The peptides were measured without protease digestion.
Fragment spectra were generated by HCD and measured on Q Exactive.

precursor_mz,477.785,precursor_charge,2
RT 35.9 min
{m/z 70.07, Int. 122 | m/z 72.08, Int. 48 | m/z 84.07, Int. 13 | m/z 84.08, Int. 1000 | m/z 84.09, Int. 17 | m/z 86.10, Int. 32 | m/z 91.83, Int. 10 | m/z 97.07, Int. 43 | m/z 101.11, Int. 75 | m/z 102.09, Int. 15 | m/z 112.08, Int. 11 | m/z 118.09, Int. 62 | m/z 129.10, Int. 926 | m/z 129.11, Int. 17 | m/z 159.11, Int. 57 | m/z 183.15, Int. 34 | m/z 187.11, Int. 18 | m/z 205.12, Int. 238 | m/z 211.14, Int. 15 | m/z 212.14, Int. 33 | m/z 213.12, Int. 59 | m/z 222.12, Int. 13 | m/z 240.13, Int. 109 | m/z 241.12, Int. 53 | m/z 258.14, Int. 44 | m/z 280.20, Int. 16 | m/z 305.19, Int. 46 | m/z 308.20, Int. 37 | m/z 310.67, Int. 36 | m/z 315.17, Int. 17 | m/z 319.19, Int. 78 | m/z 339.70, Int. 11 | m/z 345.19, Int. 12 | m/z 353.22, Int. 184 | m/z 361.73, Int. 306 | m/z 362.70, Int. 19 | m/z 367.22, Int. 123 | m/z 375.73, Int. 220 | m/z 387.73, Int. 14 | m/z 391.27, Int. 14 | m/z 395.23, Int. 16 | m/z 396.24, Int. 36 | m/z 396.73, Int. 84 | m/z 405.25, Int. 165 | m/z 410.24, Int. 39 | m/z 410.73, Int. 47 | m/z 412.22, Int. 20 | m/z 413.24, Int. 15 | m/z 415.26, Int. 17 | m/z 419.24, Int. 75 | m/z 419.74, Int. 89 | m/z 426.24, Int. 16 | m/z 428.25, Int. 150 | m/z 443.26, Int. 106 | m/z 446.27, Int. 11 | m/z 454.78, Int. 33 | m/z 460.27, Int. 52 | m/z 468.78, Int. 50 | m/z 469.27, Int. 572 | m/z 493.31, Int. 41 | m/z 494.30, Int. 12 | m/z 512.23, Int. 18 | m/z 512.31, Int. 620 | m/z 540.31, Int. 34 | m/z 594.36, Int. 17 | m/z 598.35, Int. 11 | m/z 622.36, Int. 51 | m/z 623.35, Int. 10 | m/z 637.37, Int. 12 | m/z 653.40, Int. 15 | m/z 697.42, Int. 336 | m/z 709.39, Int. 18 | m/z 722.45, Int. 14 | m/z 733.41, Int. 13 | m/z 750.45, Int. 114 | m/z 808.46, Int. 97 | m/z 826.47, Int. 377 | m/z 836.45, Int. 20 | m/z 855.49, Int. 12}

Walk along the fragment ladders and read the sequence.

The 2+ precursor ion, m/z 477.785, has neutral mass 953.555 Da.

In the y series, reading runs from the C-terminus and begins at water plus a proton (19.018):
y1 118.09: +99.07 = V
y2 205.12: +87.03 = S
y4 415.26: +210.14 = a gap that fits L/I + P (order open)
y5 512.31: +97.05 = P
y7 697.42: +185.11 = a gap that fits G + K (order open)
y8 826.47: +129.05 = E
From the last y ion to the whole peptide (MH+): 128.09 = K

Take a proton (1.007) as the start and read the b series from the N-terminus:
b2 258.14: +257.13 = a gap that fits A + W, or E + K, or R + T (order open)
b3 315.17: +57.03 = G
b4 443.26: +128.09 = K
b5 540.31: +97.05 = P
b6 637.37: +97.06 = P
b7 750.45: +113.08 = L/I
Going from the last b ion to the whole peptide (MH+ minus water): 186.10 = a gap that fits S + V (order open)

The peptide comes out as KEGKPPISV, calculated mass 953.555 Da. Caveat: nothing in these steps tells L from I.

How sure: secure, 99%
Interpreted peaks: 70.07 = imm P | 72.08 = imm V | 84.08 = imm K-NH3 | 86.10 = imm L/I | 101.11 = a1 | 118.09 = y1 | 183.15 = internal PI-CO | 187.11 = y2-H2O | 205.12 = y2 | 211.14 = internal PI | 240.13 = b2-H2O | 241.12 = b2-NH3 | 258.14 = b2 | 308.20 = internal PPI | 310.67 = b6-NH3²⁺ | 315.17 = b3 | 319.19 = b6²⁺ | 367.22 = b7-NH3²⁺ | 375.73 = b7²⁺ | 395.23 = internal PPIS | 410.24 = b8-H2O²⁺ | 410.73 = b8-NH3²⁺ | 412.22 = internal EGKP | 415.26 = y4 | 419.24 = b8²⁺ | 426.24 = b4-NH3 | 443.26 = b4 | 468.78 = precursor-H2O²⁺ | 469.27 = precursor-NH3²⁺ | 494.30 = y5-H2O | 512.31 = y5 | 540.31 = b5 | 637.37 = b6 | 697.42 = y7 | 750.45 = b7 | 808.46 = y8-H2O | 826.47 = y8